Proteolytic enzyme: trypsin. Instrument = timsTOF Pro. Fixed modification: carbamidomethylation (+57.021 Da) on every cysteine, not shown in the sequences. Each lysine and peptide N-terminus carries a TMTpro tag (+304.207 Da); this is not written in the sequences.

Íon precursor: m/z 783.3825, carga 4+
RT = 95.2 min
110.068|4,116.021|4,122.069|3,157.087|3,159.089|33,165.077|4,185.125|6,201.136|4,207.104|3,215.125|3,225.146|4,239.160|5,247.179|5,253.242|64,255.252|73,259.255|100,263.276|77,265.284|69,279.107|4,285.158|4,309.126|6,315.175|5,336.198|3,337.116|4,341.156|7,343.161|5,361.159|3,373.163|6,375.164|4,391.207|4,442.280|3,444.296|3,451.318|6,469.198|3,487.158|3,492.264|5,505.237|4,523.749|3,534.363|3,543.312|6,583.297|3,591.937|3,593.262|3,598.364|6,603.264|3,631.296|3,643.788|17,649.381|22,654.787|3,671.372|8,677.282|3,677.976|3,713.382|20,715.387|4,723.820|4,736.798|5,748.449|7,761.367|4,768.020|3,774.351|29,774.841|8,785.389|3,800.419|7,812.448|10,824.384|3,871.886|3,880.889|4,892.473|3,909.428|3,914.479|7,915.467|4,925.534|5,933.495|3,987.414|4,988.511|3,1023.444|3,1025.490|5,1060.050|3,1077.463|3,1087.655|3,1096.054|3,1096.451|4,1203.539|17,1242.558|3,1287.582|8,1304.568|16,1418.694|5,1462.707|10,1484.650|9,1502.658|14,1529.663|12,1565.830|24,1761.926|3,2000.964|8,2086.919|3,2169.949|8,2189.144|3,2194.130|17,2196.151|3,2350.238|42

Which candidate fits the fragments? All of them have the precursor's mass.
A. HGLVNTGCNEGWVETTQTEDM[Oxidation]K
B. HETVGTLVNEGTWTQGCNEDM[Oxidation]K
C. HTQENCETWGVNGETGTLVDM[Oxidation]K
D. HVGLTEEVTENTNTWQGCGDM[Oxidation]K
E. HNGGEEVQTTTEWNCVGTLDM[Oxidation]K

(C)
The b and y ion matches total 4 for A, 5 for B, 16 for C, 5 for D and 4 for E.

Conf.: confident, 99%
Fragment assignments: 451.318 -> y1 +K; 598.364 -> y2 +M[Oxidation]; 713.382 -> y3 +D; 812.448 -> y4 +V; 925.534 -> y5 +L; 442.280 -> b1 +H; 543.312 -> b2 +T; 671.372 -> b3 +Q; 336.198 -> b3++; 800.419 -> b4 +E; 914.479 -> b5 +N; 1203.539 -> b7 +CE; 1304.568 -> b8 +T; 774.351 -> b10++ +WG; 880.889 -> b12++ +VN; 909.428 -> b13++ +G; 649.381 -> y3-CH4SO; 748.449 -> y4-CH4SO; 1565.830 -> y12-H2O; 593.262 -> b7-H2O++; 1287.582 -> b8-NH3; 643.788 -> b8-H2O++; 1529.663 -> b10-H2O; 871.886 -> b12-H2O++; 2086.919 -> b16-H2O; 159.089 -> imm(W)